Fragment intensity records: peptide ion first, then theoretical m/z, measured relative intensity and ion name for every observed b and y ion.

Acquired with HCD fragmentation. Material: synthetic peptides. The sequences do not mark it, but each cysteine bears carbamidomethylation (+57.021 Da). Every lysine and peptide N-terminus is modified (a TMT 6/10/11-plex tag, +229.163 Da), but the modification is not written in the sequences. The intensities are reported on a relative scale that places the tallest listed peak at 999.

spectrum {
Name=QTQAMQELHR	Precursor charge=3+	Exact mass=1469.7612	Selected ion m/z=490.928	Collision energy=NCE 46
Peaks
156.5926 = 60 y2 2+
175.1190 = 979 y1
312.1779 = 270 y2
358.2288 = 879 b1
425.2619 = 310 y3
459.2765 = 689 b2
554.3045 = 250 y4
587.3350 = 999 b3
658.3721 = 460 b4
682.3631 = 250 y5
789.4127 = 50 b5
813.4036 = 90 y6
884.4407 = 50 y7
}

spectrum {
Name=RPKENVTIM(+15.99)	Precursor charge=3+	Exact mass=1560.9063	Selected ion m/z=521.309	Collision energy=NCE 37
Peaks
166.0532 = 569 y1
193.6393 = 60 b1 2+
279.1373 = 90 y2
386.2713 = 80 b1
485.3159 = 330 b4 2+
542.3374 = 270 b5 2+
591.8716 = 360 b6 2+
642.3954 = 999 b7 2+
698.9374 = 140 b8 2+
1083.6675 = 40 b5
1283.7836 = 50 b7
}

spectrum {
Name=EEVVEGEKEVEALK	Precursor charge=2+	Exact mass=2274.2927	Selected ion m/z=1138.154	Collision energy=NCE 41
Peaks
359.2128 = 360 b1
376.2757 = 589 y1
488.2554 = 999 b2
489.3598 = 240 y2
560.3969 = 350 y3
587.3238 = 649 b3
637.9078 = 80 y7 2+
679.8820 = 70 b8 2+
686.3922 = 360 b4
689.4395 = 120 y4
730.9399 = 80 y9 2+
744.4033 = 170 b9 2+
788.5079 = 100 y5
793.9375 = 40 b10 2+
815.4348 = 310 b5
844.9954 = 60 y11 2+
858.4588 = 150 b11 2+
872.4563 = 60 b6
893.9774 = 100 b12 2+
917.5505 = 70 y6
1001.4989 = 130 b7
1274.8083 = 40 y7
1358.7567 = 40 b8
1460.8724 = 70 y9
1487.7993 = 40 b9
}

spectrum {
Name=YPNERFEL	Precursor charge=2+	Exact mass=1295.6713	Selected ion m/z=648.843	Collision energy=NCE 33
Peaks
132.1019 = 40 y1
261.1445 = 30 y2
393.2336 = 999 b1
408.2129 = 20 y3
445.2401 = 519 b5 2+
452.7298 = 20 y7 2+
518.7743 = 80 b6 2+
564.3140 = 220 y4
583.2956 = 589 b7 2+
604.3292 = 150 b3
693.3566 = 30 y5
733.3718 = 220 b4
807.3995 = 20 y6
904.4523 = 919 y7
}

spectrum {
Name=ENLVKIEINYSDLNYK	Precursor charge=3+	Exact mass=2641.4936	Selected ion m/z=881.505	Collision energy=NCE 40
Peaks
359.2128 = 390 b1
376.2757 = 789 y1
473.2557 = 529 b2
521.8367 = 729 b5 2+
539.3391 = 480 y2
578.3787 = 300 b6 2+
586.3398 = 639 b3
642.9000 = 999 b7 2+
653.3820 = 440 y3
685.4082 = 609 b4
699.4421 = 240 b8 2+
756.4635 = 380 b9 2+
766.4661 = 549 y4
837.9952 = 80 b10 2+
881.4930 = 639 y5
939.0247 = 330 b12 2+
968.5250 = 270 y6
979.5536 = 60 y12 2+
1029.0878 = 20 y13 2+
1042.6661 = 200 b5
1052.5881 = 50 b14 2+
1131.5884 = 140 y7
1155.7501 = 90 b6
1245.6312 = 150 y8
1284.7927 = 140 b7
1358.7153 = 90 y9
1487.7579 = 80 y10
1511.9198 = 30 b9
1600.8420 = 50 y11
}

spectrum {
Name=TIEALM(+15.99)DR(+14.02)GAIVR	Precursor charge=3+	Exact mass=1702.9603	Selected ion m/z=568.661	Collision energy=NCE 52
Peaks
175.1190 = 999 y1
258.1686 = 40 y5 2+
274.1874 = 110 y2
331.2179 = 569 b1
343.2270 = 200 y6 2+
387.2714 = 90 y3
400.7405 = 60 y7 2+
444.3019 = 400 b2
458.3085 = 120 y4
515.3300 = 400 y5
573.3445 = 879 b3
644.3817 = 380 b4
757.4657 = 80 b5
}

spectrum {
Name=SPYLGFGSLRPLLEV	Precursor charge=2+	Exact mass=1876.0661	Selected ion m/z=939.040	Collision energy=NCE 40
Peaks
317.2022 = 999 b1
360.2129 = 20 y3
414.2550 = 70 b2
570.3497 = 150 y5
577.3184 = 360 b3
654.3691 = 100 b10 2+
690.4024 = 220 b4
726.4509 = 50 y6
747.4238 = 280 b5
839.5349 = 60 y7
880.5009 = 50 b14 2+
894.4922 = 130 b6
926.5670 = 50 y8
951.5137 = 70 b7
983.5884 = 130 y9
1038.5458 = 110 b8
1130.6569 = 60 y10
1151.6299 = 50 b9
1187.6783 = 350 y11
1300.7623 = 160 y12
1463.8257 = 80 y13
1560.8784 = 340 y14
}

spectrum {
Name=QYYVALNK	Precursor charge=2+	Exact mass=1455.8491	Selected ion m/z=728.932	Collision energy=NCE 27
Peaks
358.2288 = 999 b1
376.2757 = 340 y1
490.3187 = 430 y2
521.2921 = 569 b2
603.4027 = 310 y3
674.4398 = 729 y4
684.3555 = 589 b3
773.5082 = 430 y5
783.4238 = 519 b4
854.4610 = 330 b5
936.5716 = 320 y6
967.5450 = 170 b6
1081.5880 = 80 b7
1099.6349 = 350 y7
}

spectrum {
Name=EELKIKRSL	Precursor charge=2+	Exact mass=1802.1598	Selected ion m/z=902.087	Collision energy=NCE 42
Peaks
359.2128 = 929 b1
375.2350 = 310 y3
488.2554 = 999 b2
601.3395 = 350 b3
601.9211 = 260 y6 2+
658.4631 = 430 y7 2+
714.9733 = 240 b6 2+
722.9844 = 460 y8 2+
732.4929 = 460 y4
793.0239 = 450 b7 2+
836.5399 = 200 b8 2+
958.5974 = 939 b4
1071.6814 = 360 b5
1202.8348 = 350 y6
1315.9189 = 390 y7
1444.9615 = 270 y8
}